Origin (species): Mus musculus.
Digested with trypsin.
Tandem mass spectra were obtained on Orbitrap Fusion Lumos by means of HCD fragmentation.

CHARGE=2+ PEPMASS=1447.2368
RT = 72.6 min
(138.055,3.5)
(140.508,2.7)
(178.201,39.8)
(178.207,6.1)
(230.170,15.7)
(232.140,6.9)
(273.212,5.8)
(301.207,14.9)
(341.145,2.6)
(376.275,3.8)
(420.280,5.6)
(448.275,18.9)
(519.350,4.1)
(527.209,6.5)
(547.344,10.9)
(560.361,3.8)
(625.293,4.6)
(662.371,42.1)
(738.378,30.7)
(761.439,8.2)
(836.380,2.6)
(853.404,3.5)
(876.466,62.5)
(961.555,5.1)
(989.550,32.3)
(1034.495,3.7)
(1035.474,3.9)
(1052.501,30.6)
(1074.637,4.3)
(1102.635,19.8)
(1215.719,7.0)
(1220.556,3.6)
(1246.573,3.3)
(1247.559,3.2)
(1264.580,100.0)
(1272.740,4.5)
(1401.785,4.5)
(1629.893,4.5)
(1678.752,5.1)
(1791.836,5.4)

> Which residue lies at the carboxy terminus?
Arginine (R).

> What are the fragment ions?
232.140	y2
625.293	y5
738.378	y6
853.404	y7
1052.501	y9
1264.580	y11
1678.752	y15
1791.836	y16
301.207	b1
448.275	b2
547.344	b3
662.371	b4
761.439	b5
876.466	b6
989.550	b7
1102.635	b8
1215.719	b9
1272.740	b10
1401.785	b11
1629.893	b13
836.380	y7-NH3
1034.495	y9-H2O
1035.474	y9-NH3
1246.573	y11-H2O
1247.559	y11-NH3
273.212	a1
420.280	a2
519.350	a3
961.555	a7
1074.637	a8
341.145	internal PDQ
527.209	internal PDQAD
230.170	tag ion

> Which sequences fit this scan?
[+229.1629]-AFVDVDLLLGEIDPDQADITYEGR
Confidence: almost certain, 99%

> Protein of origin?
Golgi-associated PDZ and coiled-coil motif-containing protein (Gopc, Q8BH60), residues 45 to 68.

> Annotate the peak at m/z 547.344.
m/z 547.344 represents b3, namely the first 3 residues (AFV), charge 1+.